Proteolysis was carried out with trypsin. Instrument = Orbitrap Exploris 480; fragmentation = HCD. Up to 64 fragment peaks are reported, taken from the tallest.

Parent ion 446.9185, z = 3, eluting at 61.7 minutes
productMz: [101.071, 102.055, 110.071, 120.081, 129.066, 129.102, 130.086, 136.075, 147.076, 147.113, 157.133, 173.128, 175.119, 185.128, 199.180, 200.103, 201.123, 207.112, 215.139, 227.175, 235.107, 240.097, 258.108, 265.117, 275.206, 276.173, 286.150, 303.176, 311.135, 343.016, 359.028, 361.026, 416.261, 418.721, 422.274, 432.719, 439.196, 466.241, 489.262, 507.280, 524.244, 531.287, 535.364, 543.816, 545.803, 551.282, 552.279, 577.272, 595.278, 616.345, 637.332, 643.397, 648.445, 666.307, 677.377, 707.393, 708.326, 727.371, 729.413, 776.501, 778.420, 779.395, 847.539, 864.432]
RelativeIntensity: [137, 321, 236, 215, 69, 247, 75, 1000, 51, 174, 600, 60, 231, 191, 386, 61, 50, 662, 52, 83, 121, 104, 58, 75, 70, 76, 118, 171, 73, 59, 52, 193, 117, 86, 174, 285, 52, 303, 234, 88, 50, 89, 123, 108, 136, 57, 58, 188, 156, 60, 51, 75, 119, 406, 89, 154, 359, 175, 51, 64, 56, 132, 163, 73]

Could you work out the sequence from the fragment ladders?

In neutral form, the 3+ precursor at m/z 446.9185 has a mass of 1337.734 Da.

The y-ion series, read from the C-terminus, with a start of 19.018 (water plus a proton):
y1 147.113: +128.095 = K
y2 275.206: +128.093 = K
y3 422.274: +147.068 = F
y4 535.364: +113.090 = L/I
y5 648.445: +113.081 = L/I
y6 776.501: +128.056 = Q
y7 847.539: +71.038 = A
Beyond the last y ion, up to the whole peptide (MH+): 491.20 = a gap of unknown composition

What the steps support is [491.20]AQLLFKK; they leave the rest open. Each L may be isoleucine.

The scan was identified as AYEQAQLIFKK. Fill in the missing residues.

The gap of 491.20 is AYEQ, calculated 491.202.
Peptide mass: 1337.734 Da (calculated).

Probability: 0.99
Peak labels: [(147.113, "y1"), (275.206, "y2"), (422.274, "y3"), (535.364, "y4"), (648.445, "y5"), (776.501, "y6"), (847.539, "y7"), (235.107, "b2"), (129.102, "y1-H2O"), (130.086, "y1-NH3"), (543.816, "y9-H2O^2+"), (207.112, "a2"), (101.071, "imm. Q"), (102.055, "imm. E"), (120.081, "imm. F"), (136.075, "imm. Y")]
Probably mixed in: LREEAQHLLVEYQR, 4+, precursor 446.74. Ions: y1 175.119, y2 303.176, y3 466.241, y4 595.278, b6 727.371, b7 864.432